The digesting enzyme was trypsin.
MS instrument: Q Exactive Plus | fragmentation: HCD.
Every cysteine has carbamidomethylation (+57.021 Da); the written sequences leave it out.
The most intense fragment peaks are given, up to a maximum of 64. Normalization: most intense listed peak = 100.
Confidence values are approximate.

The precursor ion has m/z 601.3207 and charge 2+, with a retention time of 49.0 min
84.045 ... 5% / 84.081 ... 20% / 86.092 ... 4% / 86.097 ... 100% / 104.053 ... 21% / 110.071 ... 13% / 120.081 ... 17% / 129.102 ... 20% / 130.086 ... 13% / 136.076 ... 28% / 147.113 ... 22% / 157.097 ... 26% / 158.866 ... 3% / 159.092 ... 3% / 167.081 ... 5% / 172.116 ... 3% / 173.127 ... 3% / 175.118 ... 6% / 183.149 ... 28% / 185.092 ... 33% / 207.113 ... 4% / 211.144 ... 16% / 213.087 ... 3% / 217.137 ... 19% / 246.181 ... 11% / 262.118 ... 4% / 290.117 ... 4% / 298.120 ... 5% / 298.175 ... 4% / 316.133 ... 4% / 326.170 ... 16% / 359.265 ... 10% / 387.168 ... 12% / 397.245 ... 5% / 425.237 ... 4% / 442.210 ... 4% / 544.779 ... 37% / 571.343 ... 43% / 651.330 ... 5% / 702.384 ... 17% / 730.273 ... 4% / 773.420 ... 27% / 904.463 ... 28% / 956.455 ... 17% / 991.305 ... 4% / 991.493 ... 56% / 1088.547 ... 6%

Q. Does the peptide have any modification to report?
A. No.

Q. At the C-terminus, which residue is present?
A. K, that is, lysine.

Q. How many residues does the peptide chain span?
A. Residue count: 11.

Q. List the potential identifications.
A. IPSMAMPDLVK
Assignment confidence: very high, 99%

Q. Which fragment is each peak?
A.
84.081,imm. K-NH3
86.097,imm. L/I
104.053,imm. M
129.102,y1-H2O
130.086,y1-NH3
147.113,y1
157.097,int. PS-CO
167.081,int. PS-H2O
183.149,a2
185.092,int. PS
211.144,b2
213.087,int. PD
246.181,y2
290.117,int. SMA
298.120,int. PSM-H2O
298.175,b3
316.133,int. PSM
326.170,int. PDL
359.265,y3
387.168,int. PSMA
425.237,int. PDLV
544.779,y10++
571.343,y5
702.384,y6
773.420,y7
904.463,y8
956.455,b9
991.493,y9
1088.547,y10

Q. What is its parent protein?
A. UDP-N-acetylglucosamine 4,6-dehydratase (CCNA_00233, A0A0H3C4S3), residues 244 to 254.